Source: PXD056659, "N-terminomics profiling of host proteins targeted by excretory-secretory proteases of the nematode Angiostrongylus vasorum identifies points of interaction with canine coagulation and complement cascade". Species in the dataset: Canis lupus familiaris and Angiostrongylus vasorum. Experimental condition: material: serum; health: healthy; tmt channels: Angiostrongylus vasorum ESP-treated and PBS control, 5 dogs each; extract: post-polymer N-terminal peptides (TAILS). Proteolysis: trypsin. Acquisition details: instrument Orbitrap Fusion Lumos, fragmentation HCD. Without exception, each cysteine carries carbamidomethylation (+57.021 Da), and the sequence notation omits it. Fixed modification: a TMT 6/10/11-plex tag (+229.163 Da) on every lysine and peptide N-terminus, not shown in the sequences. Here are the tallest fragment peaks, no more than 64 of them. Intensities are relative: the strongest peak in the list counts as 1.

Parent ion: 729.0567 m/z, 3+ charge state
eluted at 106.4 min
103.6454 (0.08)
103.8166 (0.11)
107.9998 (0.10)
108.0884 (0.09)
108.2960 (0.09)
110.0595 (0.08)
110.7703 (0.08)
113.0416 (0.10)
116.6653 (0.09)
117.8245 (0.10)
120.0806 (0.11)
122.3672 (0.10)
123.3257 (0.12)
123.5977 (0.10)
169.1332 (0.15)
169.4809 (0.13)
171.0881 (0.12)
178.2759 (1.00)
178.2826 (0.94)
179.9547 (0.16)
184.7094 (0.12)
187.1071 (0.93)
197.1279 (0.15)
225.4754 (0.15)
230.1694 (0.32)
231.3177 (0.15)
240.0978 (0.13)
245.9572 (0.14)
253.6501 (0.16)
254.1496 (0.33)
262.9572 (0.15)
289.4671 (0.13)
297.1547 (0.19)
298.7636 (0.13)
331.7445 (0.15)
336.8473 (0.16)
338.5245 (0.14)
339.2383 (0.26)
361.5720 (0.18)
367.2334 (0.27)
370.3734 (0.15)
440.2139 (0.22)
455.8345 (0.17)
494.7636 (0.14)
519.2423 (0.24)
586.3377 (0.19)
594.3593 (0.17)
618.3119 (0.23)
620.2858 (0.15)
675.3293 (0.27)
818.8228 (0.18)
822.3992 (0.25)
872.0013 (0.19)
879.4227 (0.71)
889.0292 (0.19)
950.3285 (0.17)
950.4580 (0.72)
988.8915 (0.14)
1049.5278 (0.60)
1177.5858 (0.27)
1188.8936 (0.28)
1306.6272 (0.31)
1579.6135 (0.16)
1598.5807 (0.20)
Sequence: ECVGFGAVQEVPVGLVQPA, probability 0.99
Mods: only the fixed ones | Theoretical neutral mass: 2184.1452 Da | Mass error: +1.4 ppm | Neutral mass: 2184.148 Da
Assignments: y(2) at 187.1071, b(7) at 950.4580, b(6) at 879.4227, b(8) at 1049.5278, int. PVG at 254.1496, intact tag at 230.1694, b(10) at 1306.6272, b(9) at 1177.5858, int. PVGL at 367.2334, b(4) at 675.3293, b(5) at 822.3992, b(2) at 519.2423, b(3) at 618.3119, y(3)-H2O at 297.1547, int. PVGLVQ at 594.3593, Imm-F at 120.0806